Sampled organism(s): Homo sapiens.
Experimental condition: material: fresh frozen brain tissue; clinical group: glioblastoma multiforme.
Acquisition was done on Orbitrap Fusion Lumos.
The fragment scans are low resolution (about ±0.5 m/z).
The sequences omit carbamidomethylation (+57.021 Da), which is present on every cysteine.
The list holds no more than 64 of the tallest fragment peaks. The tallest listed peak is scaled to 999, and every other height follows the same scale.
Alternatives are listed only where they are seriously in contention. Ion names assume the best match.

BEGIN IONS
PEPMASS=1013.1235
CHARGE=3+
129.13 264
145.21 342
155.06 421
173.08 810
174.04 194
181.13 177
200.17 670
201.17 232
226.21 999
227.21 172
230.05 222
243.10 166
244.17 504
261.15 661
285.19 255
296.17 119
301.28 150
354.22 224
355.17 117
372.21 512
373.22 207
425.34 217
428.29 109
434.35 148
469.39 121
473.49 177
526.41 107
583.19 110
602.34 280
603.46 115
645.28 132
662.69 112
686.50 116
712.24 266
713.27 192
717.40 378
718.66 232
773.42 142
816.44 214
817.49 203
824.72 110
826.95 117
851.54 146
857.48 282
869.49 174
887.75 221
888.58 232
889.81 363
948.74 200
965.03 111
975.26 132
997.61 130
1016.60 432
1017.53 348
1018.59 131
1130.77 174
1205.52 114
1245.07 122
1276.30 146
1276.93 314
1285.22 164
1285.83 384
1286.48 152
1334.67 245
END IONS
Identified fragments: none made
Best candidate: unidentified
Observed mass: 3036.349 Da